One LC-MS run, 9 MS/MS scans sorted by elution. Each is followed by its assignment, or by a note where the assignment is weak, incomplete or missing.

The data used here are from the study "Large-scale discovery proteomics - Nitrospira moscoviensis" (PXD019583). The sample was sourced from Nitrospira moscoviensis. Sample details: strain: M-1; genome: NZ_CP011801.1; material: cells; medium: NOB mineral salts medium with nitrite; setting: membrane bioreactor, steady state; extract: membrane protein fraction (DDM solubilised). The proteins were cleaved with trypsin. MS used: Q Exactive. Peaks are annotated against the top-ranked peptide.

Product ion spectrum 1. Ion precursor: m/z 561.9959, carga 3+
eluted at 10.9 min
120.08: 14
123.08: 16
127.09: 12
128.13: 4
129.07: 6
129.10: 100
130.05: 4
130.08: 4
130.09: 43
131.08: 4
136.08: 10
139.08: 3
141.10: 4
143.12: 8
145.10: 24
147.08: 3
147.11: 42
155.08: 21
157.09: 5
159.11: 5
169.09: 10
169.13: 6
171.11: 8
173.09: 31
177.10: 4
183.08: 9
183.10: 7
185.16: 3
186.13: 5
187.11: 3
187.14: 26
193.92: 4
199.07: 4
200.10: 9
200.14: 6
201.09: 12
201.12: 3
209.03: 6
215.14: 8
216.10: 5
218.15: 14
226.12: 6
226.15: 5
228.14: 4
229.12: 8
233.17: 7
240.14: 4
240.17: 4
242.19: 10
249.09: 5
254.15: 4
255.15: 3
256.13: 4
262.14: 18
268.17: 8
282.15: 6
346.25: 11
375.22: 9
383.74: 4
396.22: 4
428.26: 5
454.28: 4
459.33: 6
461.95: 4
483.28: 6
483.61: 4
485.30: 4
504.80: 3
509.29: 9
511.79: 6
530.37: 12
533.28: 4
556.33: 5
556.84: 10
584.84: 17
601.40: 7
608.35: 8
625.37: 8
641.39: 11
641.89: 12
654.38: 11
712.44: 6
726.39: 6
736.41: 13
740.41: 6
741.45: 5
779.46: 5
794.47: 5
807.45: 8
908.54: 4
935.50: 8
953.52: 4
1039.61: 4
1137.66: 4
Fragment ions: [(147.11, "y1"), (218.15, "y2"), (346.25, "y3"), (459.33, "y4"), (530.37, "y5"), (601.40, "y6"), (741.45, "y14 2+"), (201.09, "b2"), (953.52, "b9"), (129.10, "y1-H2O"), (130.09, "y1-NH3"), (200.14, "y2-H2O"), (201.12, "y2-NH3"), (712.44, "y7-NH3"), (183.08, "b2-H2O"), (282.15, "b3-H2O"), (509.29, "b5-H2O"), (255.15, "b5-H2O 2+"), (608.35, "b6-H2O"), (736.41, "b7-H2O"), (807.45, "b8-H2O"), (935.50, "b9-H2O"), (173.09, "a2")]
Top hit: EAVARVQAQQAALKAK with an M+2 precursor
Estimated confidence: 98%
Other possibilities: nothing close
Elemental formula: C72H128N24O22
Matched intensity: 42%
Bond coverage: 8 of 15

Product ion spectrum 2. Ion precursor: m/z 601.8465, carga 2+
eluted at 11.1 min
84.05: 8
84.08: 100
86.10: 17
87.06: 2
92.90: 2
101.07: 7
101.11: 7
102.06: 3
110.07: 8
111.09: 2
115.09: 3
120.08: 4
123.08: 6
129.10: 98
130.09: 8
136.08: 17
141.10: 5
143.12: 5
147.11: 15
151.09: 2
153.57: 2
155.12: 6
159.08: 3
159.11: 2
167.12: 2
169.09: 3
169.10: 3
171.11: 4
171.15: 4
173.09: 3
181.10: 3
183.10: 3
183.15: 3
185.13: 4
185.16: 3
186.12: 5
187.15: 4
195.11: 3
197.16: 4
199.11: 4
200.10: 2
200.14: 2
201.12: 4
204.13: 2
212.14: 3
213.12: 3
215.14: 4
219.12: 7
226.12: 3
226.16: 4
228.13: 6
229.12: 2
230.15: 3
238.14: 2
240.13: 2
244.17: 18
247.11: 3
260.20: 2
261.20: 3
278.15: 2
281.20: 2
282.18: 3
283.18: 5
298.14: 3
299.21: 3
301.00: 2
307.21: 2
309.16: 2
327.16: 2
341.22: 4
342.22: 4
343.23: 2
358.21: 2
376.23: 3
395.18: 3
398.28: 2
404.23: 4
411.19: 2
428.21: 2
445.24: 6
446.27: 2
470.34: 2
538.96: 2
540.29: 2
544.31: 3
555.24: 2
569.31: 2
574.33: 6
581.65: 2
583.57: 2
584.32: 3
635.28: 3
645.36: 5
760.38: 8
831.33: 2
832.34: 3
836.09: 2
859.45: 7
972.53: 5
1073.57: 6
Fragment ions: [(147.11, "y1"), (244.17, "y2"), (358.21, "y3"), (445.24, "y4"), (544.31, "y5"), (645.36, "y6"), (760.38, "y7"), (859.45, "y8"), (972.53, "y9"), (1073.57, "y10"), (230.15, "b2"), (343.23, "b3"), (129.10, "y1-H2O"), (130.09, "y1-NH3"), (226.16, "y2-H2O"), (428.21, "y4-NH3"), (212.14, "b2-H2O"), (213.12, "b2-NH3"), (540.29, "b5-NH3"), (101.11, "a1"), (84.08, "Imm-K-NH3"), (86.10, "Imm-L/I"), (87.06, "Imm-N")]
Top hit: KTIVDTVSNPK with an M+1 precursor
Estimated confidence: 99%
Other possibilities: nothing close
Elemental formula: C52H92N14O18
Matched intensity: 55%
Bond coverage: 10 of 10

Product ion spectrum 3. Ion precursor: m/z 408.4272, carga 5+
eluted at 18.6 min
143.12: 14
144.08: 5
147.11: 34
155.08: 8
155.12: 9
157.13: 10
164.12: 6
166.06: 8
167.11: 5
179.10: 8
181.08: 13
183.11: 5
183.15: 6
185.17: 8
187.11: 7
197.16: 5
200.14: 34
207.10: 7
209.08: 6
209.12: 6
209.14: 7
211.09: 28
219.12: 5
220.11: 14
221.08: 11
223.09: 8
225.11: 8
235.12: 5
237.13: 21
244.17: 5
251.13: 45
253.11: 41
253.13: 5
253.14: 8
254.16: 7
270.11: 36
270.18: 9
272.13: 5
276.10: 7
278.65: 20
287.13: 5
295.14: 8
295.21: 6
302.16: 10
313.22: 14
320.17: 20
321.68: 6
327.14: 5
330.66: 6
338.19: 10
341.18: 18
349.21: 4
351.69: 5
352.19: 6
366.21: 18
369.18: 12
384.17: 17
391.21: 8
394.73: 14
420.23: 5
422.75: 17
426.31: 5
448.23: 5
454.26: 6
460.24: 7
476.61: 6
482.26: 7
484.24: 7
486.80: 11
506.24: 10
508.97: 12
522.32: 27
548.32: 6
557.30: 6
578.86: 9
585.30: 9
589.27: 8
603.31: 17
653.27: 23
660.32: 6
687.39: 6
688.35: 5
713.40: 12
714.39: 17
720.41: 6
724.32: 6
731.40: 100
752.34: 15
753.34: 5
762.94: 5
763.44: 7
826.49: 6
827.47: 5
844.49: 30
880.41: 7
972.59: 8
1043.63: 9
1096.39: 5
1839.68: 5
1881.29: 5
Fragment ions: [(147.11, "y1"), (349.21, "y3"), (731.40, "y6"), (366.21, "y6 2+"), (844.49, "y7"), (422.75, "y7 2+"), (972.59, "y8"), (486.80, "y8 2+"), (1043.63, "y9"), (522.32, "y9 2+"), (578.86, "y10 2+"), (476.61, "y13 3+"), (762.94, "y14 2+"), (508.97, "y14 3+"), (276.10, "b3"), (880.41, "b9"), (460.24, "y4-H2O"), (713.40, "y6-H2O"), (826.49, "y7-H2O"), (827.47, "y7-NH3"), (448.23, "b5-CH4SO"), (270.11, "internal-PGD"), (272.13, "internal-GDV"), (313.22, "internal-LAK"), (369.18, "internal-PGDV"), (384.17, "internal-M[Oxidation]VH"), (391.21, "internal-VHPG"), (426.31, "internal-LAKI"), (482.26, "internal-PGDVL"), (585.30, "internal-PRETT"), (714.39, "y6-H2O isotope"), (763.44, "y14 2+ isotope")]
Top hit: GAM[Oxidation]VHPGDVLAKIPRETTK with an M+2 precursor
Estimated confidence: 99%
Other possibilities: nothing close
Elemental formula: C88H150N26O27S
Matched intensity: 41%
Bond coverage: 10 of 18

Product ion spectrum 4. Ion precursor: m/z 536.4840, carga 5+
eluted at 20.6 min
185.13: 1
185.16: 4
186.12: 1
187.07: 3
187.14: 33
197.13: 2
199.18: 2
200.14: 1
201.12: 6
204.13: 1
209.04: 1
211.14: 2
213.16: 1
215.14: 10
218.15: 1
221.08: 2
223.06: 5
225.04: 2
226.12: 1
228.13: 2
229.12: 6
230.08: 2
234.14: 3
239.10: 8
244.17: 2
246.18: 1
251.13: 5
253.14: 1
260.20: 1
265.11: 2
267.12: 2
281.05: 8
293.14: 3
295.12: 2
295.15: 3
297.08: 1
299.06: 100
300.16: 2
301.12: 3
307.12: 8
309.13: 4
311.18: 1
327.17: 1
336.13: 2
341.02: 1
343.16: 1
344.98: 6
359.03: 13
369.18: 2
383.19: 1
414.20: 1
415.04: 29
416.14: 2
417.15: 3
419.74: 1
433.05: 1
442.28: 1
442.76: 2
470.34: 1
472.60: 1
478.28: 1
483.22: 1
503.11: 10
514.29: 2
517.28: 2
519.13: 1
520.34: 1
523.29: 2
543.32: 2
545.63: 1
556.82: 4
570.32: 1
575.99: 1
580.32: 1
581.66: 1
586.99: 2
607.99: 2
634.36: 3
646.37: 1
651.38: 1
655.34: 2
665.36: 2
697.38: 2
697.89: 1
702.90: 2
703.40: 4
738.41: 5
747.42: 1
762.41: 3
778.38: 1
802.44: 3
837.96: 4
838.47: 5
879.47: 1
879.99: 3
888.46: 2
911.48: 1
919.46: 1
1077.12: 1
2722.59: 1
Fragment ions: [(234.14, "y2"), (253.14, "y4 2+"), (762.41, "y7"), (634.36, "y11 2+"), (702.90, "y12 2+"), (738.41, "y13 2+"), (802.44, "y14 2+"), (837.96, "y15 2+"), (911.48, "y16 2+"), (607.99, "y16 3+"), (215.14, "b2"), (514.29, "b5"), (295.15, "y5-NH3 2+"), (197.13, "b2-H2O"), (187.14, "a2"), (703.40, "y12 2+ isotope"), (838.47, "y15 2+ isotope")]
Top hit: TLLDANDLM[Oxidation]AQAHVRHLGVTRDSK with an M+1 precursor
Estimated confidence: 85%
Other possibilities: TLLDAN[Deamidated]DLM[Oxidation]AQAHVRHLGVTRDSK (prob. 5%)
The 1 Da shift has two readings: isotope or deamidation.
Elemental formula: C112H189N37O37S
Matched intensity: 21%
Bond coverage: 11 of 23

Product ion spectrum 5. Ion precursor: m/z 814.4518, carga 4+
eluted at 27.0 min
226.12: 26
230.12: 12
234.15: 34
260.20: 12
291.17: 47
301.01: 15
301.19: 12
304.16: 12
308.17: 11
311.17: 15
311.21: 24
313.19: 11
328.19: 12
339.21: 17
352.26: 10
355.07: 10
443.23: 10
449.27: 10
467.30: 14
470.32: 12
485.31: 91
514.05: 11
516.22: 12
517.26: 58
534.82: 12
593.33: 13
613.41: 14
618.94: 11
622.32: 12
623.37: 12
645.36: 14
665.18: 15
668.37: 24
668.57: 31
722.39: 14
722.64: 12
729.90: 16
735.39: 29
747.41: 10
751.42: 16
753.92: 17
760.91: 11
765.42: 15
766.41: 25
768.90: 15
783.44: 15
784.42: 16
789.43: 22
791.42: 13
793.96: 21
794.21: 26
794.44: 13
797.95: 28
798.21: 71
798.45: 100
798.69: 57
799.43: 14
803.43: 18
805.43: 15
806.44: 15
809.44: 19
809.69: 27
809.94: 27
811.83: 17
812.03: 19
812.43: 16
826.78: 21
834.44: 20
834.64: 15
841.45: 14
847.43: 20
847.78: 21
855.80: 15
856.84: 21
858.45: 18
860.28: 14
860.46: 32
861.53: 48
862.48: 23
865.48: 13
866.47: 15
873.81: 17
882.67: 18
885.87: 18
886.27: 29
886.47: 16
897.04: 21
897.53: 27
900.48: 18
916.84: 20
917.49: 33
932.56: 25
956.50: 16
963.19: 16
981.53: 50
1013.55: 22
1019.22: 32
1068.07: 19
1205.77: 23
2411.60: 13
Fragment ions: [(234.15, "y2"), (291.17, "y3"), (805.43, "y9"), (766.41, "y16 2+"), (866.47, "y18 2+"), (873.81, "y25 3+"), (916.84, "y26 3+"), (981.53, "y28 3+"), (1019.22, "y29 3+"), (789.43, "y30 4+"), (862.48, "b8"), (812.43, "b14 2+"), (722.39, "b19 3+"), (803.43, "b14-H2O 2+"), (809.69, "precursor-H2O 4+"), (809.94, "precursor-NH3 4+"), (806.44, "y9 isotope")]
Top hit: VVIGHENILREYVTVNRATVQGGGVTSLGSK with an M+1 precursor
Estimated confidence: 55%
Other possibilities: another sequence or form (prob. 45%)

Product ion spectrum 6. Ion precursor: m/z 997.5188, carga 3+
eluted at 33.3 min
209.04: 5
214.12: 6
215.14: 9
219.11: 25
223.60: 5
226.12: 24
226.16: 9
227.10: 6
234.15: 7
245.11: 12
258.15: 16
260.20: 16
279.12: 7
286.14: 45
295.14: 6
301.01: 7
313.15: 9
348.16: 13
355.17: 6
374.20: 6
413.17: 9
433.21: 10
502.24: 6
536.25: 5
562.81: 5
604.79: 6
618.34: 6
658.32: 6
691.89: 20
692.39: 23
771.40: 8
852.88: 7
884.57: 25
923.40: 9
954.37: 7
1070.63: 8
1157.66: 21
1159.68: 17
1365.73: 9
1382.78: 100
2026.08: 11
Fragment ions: [(260.20, "y2"), (884.57, "y7"), (1070.63, "y9"), (1157.66, "y10"), (1382.78, "y12"), (691.89, "y12 2+"), (286.14, "b3"), (433.21, "b4"), (258.15, "a3"), (226.12, "internal-PQ"), (279.12, "internal-FM"), (295.14, "internal-PQS-H2O"), (313.15, "internal-PQS"), (692.39, "y12 2+ isotope")]
Top hit: DGIFMSWKDQQSALPQSADNQLRLIK with an M+1 precursor
Estimated confidence: 85%
Other possibilities: another sequence or form (prob. 15%)
Elemental formula: C131H209N37O41S
Matched intensity: 59%
Bond coverage: 7 of 25

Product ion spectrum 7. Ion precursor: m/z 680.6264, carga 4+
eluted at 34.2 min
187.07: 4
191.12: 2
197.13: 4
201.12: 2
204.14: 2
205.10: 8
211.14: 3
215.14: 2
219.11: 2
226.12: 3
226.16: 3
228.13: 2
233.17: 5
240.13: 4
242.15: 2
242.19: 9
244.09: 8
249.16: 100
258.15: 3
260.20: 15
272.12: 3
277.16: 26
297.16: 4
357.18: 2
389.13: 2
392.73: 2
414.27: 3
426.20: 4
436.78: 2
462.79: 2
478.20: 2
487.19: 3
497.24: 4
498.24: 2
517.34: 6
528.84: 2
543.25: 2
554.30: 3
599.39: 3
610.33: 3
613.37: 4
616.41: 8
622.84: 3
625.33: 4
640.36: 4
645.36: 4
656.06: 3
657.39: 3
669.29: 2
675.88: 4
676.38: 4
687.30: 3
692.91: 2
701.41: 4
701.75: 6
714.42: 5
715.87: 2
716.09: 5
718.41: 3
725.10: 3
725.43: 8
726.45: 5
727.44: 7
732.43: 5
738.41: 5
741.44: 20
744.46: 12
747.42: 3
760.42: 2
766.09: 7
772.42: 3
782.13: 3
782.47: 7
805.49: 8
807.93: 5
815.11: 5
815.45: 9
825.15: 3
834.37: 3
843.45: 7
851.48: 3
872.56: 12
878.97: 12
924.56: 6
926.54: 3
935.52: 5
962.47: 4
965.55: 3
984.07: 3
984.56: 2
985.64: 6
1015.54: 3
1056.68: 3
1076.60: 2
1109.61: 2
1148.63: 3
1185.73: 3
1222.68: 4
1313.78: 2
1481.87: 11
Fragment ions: [(260.20, "y2"), (517.34, "y5"), (616.41, "y6"), (744.46, "y7"), (872.56, "y8"), (436.78, "y8 2+"), (985.64, "y9"), (1056.68, "y10"), (528.84, "y10 2+"), (1185.73, "y11"), (1313.78, "y13"), (657.39, "y13 2+"), (692.91, "y14 2+"), (1481.87, "y15"), (741.44, "y15 2+"), (805.49, "y16 2+"), (656.06, "y19 3+"), (1076.60, "y21 2+"), (1148.63, "y23 2+"), (766.09, "y23 3+"), (815.11, "y24 3+"), (277.16, "b2"), (242.19, "y2-H2O"), (726.45, "y7-H2O"), (727.44, "y7-NH3"), (732.43, "y15-H2O 2+"), (249.16, "a2"), (187.07, "internal-GE"), (201.12, "internal-SI"), (205.10, "internal-FG"), (226.12, "internal-PAG"), (226.16, "internal-KP"), (228.13, "internal-QV"), (240.13, "internal-GSI-H2O"), (242.15, "internal-QL"), (244.09, "internal-DQ"), (258.15, "internal-GSI"), (272.12, "internal-AEA"), (297.16, "internal-PAGA"), (357.18, "internal-DQL"), (389.13, "internal-SGED"), (426.20, "internal-PAGAE"), (497.24, "internal-PAGAEA"), (815.45, "y24 3+ isotope")]
Top hit: YLFGSGEDQLKPAGAEALKQVGSILK
Estimated confidence: 99%
Other possibilities: nothing close
Elemental formula: C123H199N31O38
Precursor error: +6.3 ppm
Matched intensity: 63%
Bond coverage: 16 of 25

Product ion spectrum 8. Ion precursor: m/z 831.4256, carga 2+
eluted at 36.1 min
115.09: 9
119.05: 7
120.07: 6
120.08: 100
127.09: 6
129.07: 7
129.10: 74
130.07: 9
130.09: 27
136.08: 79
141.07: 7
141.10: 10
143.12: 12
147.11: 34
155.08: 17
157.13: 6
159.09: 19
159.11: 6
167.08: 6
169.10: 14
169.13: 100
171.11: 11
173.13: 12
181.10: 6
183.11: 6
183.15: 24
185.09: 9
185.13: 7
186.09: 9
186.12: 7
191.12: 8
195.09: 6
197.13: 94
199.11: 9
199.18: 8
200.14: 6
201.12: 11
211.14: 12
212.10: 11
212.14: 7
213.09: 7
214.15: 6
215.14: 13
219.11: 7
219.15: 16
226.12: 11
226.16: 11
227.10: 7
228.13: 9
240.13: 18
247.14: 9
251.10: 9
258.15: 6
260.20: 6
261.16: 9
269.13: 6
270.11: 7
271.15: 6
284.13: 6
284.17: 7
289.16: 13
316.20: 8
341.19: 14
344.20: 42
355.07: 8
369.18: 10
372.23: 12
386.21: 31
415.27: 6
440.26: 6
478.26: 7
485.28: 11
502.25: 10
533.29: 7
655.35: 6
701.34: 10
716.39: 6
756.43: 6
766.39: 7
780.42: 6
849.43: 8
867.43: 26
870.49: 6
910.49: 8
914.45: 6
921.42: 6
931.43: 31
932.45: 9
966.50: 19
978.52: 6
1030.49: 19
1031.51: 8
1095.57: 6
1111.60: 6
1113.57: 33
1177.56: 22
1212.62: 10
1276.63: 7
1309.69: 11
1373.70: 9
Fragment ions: [(147.11, "y1"), (284.17, "y2"), (341.19, "y3"), (440.26, "y4"), (701.34, "y6"), (931.43, "y8"), (1030.49, "y9"), (1177.56, "y10"), (1276.63, "y11"), (1373.70, "y12"), (289.16, "b2"), (386.21, "b3"), (485.28, "b4"), (129.10, "y1-H2O"), (130.09, "y1-NH3"), (766.39, "y7-CH4SO"), (867.43, "y8-CH4SO"), (966.50, "y9-CH4SO"), (1113.57, "y10-CH4SO"), (1309.69, "y12-CH4SO"), (271.15, "b2-H2O"), (261.16, "a2"), (344.20, "internal-PVF"), (120.08, "Imm-F")]
Top hit: [Formyl]-FIPVFVTENM[Oxidation]VGHK
Estimated confidence: 85%
Other possibilities: another sequence or form (prob. 15%)
Elemental formula: C77H116N18O21S
Precursor error: +5.0 ppm
Matched intensity: 39%
Bond coverage: 10 of 13

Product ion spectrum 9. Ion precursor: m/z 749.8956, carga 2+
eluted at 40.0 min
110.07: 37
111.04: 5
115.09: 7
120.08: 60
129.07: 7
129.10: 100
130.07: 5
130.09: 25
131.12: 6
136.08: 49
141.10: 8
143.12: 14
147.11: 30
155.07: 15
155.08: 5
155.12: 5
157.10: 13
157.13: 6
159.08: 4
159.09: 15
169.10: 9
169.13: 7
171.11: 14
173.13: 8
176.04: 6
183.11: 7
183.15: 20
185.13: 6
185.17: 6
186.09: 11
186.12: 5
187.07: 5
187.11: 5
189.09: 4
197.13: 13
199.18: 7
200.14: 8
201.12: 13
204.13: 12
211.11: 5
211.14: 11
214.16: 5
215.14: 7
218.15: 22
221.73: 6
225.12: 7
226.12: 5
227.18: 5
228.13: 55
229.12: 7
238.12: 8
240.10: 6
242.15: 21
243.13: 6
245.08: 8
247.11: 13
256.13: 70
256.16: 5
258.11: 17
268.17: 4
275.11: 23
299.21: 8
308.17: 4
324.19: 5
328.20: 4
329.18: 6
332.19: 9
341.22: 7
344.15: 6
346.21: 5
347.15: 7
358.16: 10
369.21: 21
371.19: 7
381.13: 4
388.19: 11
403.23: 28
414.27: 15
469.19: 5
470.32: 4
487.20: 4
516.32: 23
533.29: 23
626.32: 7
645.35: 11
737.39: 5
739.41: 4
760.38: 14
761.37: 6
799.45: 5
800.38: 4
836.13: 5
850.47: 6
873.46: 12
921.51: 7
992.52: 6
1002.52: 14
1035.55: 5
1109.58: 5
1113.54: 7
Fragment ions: [(147.11, "y1"), (218.15, "y2"), (346.21, "y3"), (403.23, "y4"), (516.32, "y5"), (645.35, "y6"), (760.38, "y7"), (1002.52, "y9"), (256.13, "b2"), (369.21, "b3"), (626.32, "b5"), (739.41, "b6"), (129.10, "y1-H2O"), (130.09, "y1-NH3"), (200.14, "y2-H2O"), (201.12, "y2-NH3"), (328.20, "y3-H2O"), (329.18, "y3-NH3"), (1113.54, "y10-NH3"), (238.12, "b2-H2O"), (228.13, "a2"), (341.22, "a3"), (358.16, "internal-ELD"), (371.19, "internal-LQE"), (487.20, "internal-ELDE")]
Top hit: [Formyl]-NILQELDEIGQAK
Estimated confidence: 85%
Other possibilities: another sequence or form (prob. 15%)
Elemental formula: C64H107N17O24
Precursor error: +6.1 ppm
Matched intensity: 41%
Bond coverage: 11 of 12